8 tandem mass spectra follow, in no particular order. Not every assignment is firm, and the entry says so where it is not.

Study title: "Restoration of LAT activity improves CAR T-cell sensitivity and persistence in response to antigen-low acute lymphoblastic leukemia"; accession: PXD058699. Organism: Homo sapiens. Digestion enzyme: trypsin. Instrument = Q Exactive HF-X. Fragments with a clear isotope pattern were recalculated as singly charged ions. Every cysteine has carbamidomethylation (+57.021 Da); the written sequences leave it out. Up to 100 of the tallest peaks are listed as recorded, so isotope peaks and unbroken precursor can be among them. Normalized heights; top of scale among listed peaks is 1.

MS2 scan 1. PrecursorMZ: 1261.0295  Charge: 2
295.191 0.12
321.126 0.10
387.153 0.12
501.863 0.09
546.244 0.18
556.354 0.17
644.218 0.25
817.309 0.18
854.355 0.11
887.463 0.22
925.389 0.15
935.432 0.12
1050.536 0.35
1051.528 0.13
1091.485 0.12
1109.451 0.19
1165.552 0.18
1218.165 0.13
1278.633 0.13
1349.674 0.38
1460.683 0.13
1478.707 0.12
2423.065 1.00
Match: AEGEWEDQEALDYFS[+79.9663]DK[+4.0251]ESGK[+4.0251] - probable
Mass error: -0.5 ppm | Precursor neutral mass: 2520.044 Da
Matched peaks: 295.191 [y3]; 387.153 [b4]; 556.354 [y5]; 817.309 [b7]; 887.463 [y8-H3PO4]; 1050.536 [y9-H3PO4]; 1165.552 [y10-H3PO4]; 1278.633 [y11-H3PO4]; 1349.674 [y12-H3PO4]; 1478.707 [y13-H3PO4]

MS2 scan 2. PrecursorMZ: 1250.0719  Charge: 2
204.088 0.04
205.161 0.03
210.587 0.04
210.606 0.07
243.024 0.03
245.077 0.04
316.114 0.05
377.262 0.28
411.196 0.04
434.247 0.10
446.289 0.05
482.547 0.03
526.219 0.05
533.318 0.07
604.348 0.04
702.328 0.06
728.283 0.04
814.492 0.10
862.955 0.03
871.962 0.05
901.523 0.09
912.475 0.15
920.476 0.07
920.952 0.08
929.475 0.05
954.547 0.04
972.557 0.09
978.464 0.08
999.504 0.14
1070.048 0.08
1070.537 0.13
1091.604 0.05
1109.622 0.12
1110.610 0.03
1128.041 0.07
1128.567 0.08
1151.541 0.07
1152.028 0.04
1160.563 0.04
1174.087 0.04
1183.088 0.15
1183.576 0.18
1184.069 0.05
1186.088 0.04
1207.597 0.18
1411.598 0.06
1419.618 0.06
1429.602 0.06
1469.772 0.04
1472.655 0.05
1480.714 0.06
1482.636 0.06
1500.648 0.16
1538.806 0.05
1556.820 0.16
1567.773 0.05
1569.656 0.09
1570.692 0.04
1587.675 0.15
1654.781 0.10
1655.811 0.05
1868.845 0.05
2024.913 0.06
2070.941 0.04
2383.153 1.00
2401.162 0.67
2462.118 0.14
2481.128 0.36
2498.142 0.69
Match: EDALDDSVSSSSVHASPLASS[+79.9663]PVR[+6.0201] - secure
Mass error: +0.9 ppm | Precursor neutral mass: 2498.129 Da
Matched peaks: 245.077 [b2]; 316.114 [b3]; 377.262 [y3]; 411.196 [b4-H2O]; 446.289 [y4-H3PO4]; 526.219 [b5-H2O]; 533.318 [y5-H3PO4]; 604.348 [y6-H3PO4]; 702.328 [y6]; 728.283 [b7-H2O]; 814.492 [y8-H3PO4]; 871.962 [y18-H3PO4²⁺]; 901.523 [y9-H3PO4]; 912.475 [y8]; 920.952 [y18²⁺]; 929.475 [y19-H3PO4²⁺]; 972.557 [y10-H3PO4]; 978.464 [b20²⁺]; 999.504 [y9]; 1070.537 [y10]; 1109.622 [y11-H3PO4]; 1128.041 [y22²⁺]; 1207.597 [y11]; 1411.598 [b14-H2O]; 1429.602 [b14]; 1469.772 [y15-H3PO4]; 1472.655 [a15]; 1480.714 [y14]; 1482.636 [b15-H2O]; 1500.648 [b15]; 1556.820 [y16-H3PO4]; 1567.773 [y15]; 1569.656 [b16-H2O]; 1587.675 [b16]; 1654.781 [y16]; 1868.845 [b19]; 2024.913 [b21-H3PO4]; 2070.941 [y20]

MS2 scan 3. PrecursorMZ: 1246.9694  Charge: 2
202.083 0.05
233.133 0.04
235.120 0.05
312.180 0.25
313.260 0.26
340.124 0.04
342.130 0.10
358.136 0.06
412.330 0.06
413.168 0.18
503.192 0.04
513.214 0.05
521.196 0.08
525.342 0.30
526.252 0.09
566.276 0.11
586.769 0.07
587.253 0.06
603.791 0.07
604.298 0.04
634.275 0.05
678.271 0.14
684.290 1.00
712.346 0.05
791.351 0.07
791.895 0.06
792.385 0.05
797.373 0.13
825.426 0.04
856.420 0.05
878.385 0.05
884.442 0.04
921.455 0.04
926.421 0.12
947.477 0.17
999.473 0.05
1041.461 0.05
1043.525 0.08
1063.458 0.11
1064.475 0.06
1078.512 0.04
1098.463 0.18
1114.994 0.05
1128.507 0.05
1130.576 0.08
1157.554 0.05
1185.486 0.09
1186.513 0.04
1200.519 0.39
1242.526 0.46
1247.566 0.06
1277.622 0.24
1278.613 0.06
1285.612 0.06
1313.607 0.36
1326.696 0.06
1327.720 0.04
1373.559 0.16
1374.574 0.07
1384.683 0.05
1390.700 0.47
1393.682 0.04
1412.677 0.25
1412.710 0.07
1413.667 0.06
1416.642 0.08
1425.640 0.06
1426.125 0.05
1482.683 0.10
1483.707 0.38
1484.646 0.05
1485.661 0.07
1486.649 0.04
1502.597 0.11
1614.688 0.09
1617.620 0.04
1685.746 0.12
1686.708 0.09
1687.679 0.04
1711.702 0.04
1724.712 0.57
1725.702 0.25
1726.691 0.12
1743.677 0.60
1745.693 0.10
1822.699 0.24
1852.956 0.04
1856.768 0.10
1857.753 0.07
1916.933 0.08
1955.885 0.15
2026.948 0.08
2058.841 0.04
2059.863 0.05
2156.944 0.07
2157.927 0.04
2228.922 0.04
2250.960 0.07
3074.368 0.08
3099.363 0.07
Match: SNSSYLGS[+79.9663]DEMGSGDELPCDMR[+6.0201] - secure
Mass error: -1.3 ppm | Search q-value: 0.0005 | Precursor neutral mass: 2491.924 Da
Matched peaks: 202.083 [b2]; 312.180 [y2]; 358.136 [b4-H2O]; 521.196 [b5-H2O]; 634.275 [b6-H2O]; 678.271 [y12-H2O²⁺]; 684.290 [y5]; 797.373 [y6]; 926.421 [y7]; 1041.461 [y8]; 1098.463 [y9]; 1185.486 [y10]; 1242.526 [y11]; 1373.559 [y12]; 1374.574 [y12 isotope]; 1502.597 [y13]; 1617.620 [y14]; 1711.702 [b17-H3PO4]; 1743.677 [y16-H3PO4]; 1856.768 [y17-H3PO4]

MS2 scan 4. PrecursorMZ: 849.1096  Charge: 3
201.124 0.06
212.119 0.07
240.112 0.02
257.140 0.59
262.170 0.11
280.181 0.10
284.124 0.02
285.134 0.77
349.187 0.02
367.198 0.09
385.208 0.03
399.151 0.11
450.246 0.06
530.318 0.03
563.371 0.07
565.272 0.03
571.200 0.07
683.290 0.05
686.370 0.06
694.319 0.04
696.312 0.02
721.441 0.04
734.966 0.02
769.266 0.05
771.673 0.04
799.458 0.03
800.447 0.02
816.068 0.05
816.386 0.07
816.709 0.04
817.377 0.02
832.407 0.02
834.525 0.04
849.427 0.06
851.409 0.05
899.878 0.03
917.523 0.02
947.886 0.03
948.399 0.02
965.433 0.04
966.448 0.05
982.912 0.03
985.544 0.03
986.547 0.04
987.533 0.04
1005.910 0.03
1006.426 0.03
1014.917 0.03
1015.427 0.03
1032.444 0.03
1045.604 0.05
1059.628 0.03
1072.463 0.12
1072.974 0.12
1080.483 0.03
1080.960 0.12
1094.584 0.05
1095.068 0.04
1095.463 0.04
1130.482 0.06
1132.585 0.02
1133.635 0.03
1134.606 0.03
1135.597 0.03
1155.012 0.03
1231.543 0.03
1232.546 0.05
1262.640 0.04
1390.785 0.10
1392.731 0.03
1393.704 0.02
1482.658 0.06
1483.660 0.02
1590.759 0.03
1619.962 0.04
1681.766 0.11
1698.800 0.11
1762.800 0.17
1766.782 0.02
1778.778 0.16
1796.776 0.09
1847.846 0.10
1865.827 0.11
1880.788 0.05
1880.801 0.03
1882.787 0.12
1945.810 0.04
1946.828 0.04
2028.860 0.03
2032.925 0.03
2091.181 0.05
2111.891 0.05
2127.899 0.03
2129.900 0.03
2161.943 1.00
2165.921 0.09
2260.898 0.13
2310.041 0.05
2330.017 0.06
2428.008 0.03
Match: TGQAGSLSGS[+79.9663]PK[+4.0251]PFSPQLSAPITTK[+4.0251] - favoured / TGQAGS[+79.9663]LSGSPK[+4.0251]PFSPQLSAPITTK[+4.0251] - outside chance / TGQAGSLSGSPK[+4.0251]PFS[+79.9663]PQLSAPITTK[+4.0251] - outside chance
Localization is not certain.
Precursor neutral mass: 2544.307 Da
Matched peaks, taking the likeliest candidate: 530.318 [y10²⁺]; 563.371 [y5]; 721.441 [y7]; 834.525 [y8]; 1045.604 [y21-H3PO4²⁺]; 1059.628 [y10]; 1094.584 [y21²⁺]; 1390.785 [y13]; 1619.962 [y15]

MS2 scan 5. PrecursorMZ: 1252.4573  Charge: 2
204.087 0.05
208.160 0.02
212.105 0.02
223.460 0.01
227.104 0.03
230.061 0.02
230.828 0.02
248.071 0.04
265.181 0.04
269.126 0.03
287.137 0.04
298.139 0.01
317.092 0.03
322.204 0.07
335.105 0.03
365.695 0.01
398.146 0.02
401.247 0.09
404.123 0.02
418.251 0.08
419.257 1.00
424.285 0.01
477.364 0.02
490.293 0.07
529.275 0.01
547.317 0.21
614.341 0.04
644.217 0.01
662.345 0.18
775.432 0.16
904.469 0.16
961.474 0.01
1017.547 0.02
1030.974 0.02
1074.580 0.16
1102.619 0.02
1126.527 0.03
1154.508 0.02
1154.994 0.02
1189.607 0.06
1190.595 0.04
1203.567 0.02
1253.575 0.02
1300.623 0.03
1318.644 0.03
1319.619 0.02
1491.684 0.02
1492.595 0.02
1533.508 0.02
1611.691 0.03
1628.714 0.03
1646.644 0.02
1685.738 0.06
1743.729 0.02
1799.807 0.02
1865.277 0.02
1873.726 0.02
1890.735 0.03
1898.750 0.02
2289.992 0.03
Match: CSSS[+79.9663]SGGGSS[+79.9663]GDEDGLELDGAPGGGK[+4.0251] - outside chance / CSSS[+79.9663]SGGGS[+79.9663]SGDEDGLELDGAPGGGK[+4.0251] - outside chance / CSSSS[+79.9663]GGGSS[+79.9663]GDEDGLELDGAPGGGK[+4.0251] - outside chance / CSSSS[+79.9663]GGGS[+79.9663]SGDEDGLELDGAPGGGK[+4.0251] - outside chance
Localization is not certain.
Precursor neutral mass: 2502.900 Da
Matched peaks, taking the likeliest candidate: 208.160 [y2]; 212.105 [internal-PGG]; 230.061 [b2-H2O]; 248.071 [b2]; 265.181 [y3]; 269.126 [internal-PGGG]; 317.092 [b3-H2O]; 322.204 [y4]; 335.105 [b3]; 404.123 [b4-H3PO4]; 419.257 [y5]; 490.293 [y6]; 547.317 [y7]; 662.345 [y8]; 775.432 [y9]; 904.469 [y10]; 1017.547 [y11]; 1074.580 [y12]; 1189.607 [y13]; 1300.623 [y14-H2O]; 1318.644 [y14]; 1898.750 [y21-NH3]

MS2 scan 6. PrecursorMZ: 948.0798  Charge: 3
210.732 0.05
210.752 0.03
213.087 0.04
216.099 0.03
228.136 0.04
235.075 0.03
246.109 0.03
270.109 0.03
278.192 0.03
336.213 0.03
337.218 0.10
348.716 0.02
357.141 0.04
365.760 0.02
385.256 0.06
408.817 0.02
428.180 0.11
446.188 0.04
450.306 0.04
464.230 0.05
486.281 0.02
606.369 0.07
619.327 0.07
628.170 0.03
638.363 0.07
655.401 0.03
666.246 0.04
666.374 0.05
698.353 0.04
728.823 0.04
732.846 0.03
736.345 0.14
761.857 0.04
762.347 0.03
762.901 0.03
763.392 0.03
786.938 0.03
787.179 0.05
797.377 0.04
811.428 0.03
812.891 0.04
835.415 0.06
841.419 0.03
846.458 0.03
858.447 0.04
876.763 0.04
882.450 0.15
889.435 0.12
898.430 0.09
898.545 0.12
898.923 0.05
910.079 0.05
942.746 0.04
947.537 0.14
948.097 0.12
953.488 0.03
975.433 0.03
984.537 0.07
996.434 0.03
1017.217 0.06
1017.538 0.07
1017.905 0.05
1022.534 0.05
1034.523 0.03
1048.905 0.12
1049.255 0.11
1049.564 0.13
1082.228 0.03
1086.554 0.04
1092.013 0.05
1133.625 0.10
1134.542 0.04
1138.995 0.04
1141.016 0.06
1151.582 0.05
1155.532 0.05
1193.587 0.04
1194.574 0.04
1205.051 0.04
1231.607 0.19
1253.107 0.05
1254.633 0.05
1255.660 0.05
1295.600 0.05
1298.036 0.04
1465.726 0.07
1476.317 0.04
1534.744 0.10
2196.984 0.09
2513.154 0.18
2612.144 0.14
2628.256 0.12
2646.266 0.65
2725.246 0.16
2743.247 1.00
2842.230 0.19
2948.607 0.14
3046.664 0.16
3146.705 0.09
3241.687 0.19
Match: K[+4.0251]SEDS[+79.9663]LLR[+6.0201]NSDEEES[+79.9663]ASESELWK[+4.0251] - uncertain / K[+4.0251]SEDSLLR[+6.0201]NS[+79.9663]DEEES[+79.9663]ASESELWK[+4.0251] - uncertain
Localization is not certain.
Precursor neutral mass: 2841.218 Da
Matched peaks, taking the likeliest candidate: 337.218 [y2]; 450.306 [y3]; 464.230 [b4]; 619.327 [b11-H3PO4²⁺]; 666.374 [y5]; 732.846 [b12²⁺]; 812.891 [b14-H3PO4²⁺]; 882.450 [y7]; 953.488 [y8]; 975.433 [b17-H3PO4²⁺]; 1141.016 [y19-H3PO4²⁺]; 2612.144 [y22-H3PO4]; 2842.230 [prec]

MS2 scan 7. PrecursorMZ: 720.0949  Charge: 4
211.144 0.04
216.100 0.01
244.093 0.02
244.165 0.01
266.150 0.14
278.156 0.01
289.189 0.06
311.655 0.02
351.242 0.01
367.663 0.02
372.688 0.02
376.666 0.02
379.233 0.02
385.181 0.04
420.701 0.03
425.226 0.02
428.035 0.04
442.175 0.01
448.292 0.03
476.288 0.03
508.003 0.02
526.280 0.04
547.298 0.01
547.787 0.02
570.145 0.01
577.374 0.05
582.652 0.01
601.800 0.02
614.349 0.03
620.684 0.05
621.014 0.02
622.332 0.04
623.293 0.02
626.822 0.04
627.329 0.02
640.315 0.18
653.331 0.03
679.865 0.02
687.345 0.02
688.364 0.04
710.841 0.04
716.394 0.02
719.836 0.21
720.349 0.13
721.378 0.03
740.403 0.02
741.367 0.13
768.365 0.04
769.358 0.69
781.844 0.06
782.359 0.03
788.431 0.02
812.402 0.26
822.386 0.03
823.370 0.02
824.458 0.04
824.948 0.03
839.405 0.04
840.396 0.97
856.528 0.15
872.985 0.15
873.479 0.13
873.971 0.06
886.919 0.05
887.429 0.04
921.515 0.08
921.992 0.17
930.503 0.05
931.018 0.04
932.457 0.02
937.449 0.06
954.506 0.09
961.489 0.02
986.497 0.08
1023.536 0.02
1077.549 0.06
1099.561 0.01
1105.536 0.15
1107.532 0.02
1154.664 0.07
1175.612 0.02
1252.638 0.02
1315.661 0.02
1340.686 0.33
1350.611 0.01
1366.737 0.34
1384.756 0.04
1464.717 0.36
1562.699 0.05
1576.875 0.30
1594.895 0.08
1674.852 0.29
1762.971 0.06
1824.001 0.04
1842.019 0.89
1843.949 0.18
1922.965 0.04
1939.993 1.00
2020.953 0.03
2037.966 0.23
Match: R[+6.0201]DFTNEAPPAPLPDASAS[+79.9663]PLS[+79.9663]PHR[+6.0201]R[+6.0201] - probable
Mass error: -0.0 ppm | Precursor neutral mass: 2876.350 Da
Matched peaks: 211.144 [internal-PL]; 216.100 [internal-TN]; 244.093 [internal-NE]; 266.150 [internal-APP]; 278.156 [b2]; 289.189 [y4²⁺]; 311.655 [b5-H2O²⁺]; 372.688 [y5²⁺]; 376.666 [b6-NH3²⁺]; 379.233 [internal-PAPL]; 385.181 [b6²⁺]; 420.701 [b7²⁺]; 425.226 [b3]; 476.288 [internal-PPAPL]; 547.787 [y9-H3PO4²⁺]; 577.374 [y4]; 601.800 [b11²⁺]; 623.293 [b5-NH3]; 626.822 [y11-H3PO4²⁺]; 627.329 [y11-H3PO4²⁺ isotope]; 640.315 [b5]; 741.367 [a6]; 769.358 [b6]; 781.844 [y13²⁺]; 812.402 [a7]; 822.386 [b7-H2O]; 823.370 [b7-NH3]; 840.396 [b7]; 856.528 [y7-H3PO4]; 886.919 [y15²⁺]; 937.449 [b8]; 954.506 [y7]; 1023.536 [y8-H3PO4]; 1077.549 [a10]; 1105.536 [b10]; 1252.638 [y11-H3PO4]; 1315.661 [b12]; 1350.611 [y11]; 1464.717 [y13-H3PO4]; 1562.699 [y13]; 1674.852 [y15-H3PO4]; 1939.993 [y18-H3PO4]; 2020.953 [y18-NH3]; 2037.966 [y18]

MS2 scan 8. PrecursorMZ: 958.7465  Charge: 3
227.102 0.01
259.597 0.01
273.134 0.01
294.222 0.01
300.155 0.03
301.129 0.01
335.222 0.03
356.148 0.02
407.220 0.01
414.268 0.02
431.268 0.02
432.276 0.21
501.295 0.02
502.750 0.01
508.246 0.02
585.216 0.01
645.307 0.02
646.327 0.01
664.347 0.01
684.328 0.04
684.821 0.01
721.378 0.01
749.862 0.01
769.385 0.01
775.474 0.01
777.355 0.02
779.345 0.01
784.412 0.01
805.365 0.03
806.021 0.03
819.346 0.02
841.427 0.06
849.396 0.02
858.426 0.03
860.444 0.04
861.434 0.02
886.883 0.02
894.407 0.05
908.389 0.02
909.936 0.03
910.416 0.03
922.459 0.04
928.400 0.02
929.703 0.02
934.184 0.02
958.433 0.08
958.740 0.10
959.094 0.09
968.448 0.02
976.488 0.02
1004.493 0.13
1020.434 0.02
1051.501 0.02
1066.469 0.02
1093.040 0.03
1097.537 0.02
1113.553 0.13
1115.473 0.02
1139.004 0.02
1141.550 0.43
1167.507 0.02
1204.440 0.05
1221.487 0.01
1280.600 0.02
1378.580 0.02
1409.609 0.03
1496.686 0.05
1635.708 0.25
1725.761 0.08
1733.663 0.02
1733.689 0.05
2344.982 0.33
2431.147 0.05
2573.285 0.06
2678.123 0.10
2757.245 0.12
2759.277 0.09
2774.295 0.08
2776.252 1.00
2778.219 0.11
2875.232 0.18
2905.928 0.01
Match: TEDR[+6.0201]HPVYHPEEGGDEGGSGYS[+79.9663]PPSK[+4.0251] - probable
Mass error: +0.1 ppm | Precursor neutral mass: 2873.218 Da
Matched peaks: 227.102 [internal-PE]; 273.134 [internal-YH-CO]; 301.129 [internal-YH]; 335.222 [y3]; 356.148 [internal-PEE]; 414.268 [y4-H2O]; 432.276 [y4]; 501.295 [y5-H3PO4]; 502.750 [b8²⁺]; 508.246 [b4]; 585.216 [internal-PEEGGD]; 645.307 [b5]; 684.328 [b11²⁺]; 721.378 [y7-H3PO4]; 777.355 [b13²⁺]; 841.427 [b7]; 886.883 [y18-H3PO4²⁺]; 922.459 [y10-H3PO4]; 1004.493 [b8]; 1020.434 [y10]; 1051.501 [y11-H3PO4]; 1113.553 [a9]; 1115.473 [y21²⁺]; 1141.550 [b9]; 1378.580 [y25-NH3²⁺]; 1409.609 [y15-H3PO4]; 1496.686 [b12]; 1635.708 [y17-H3PO4]; 1725.761 [b15]; 1733.689 [y17]; 2344.982 [b22-H3PO4]; 2431.147 [y23-H3PO4]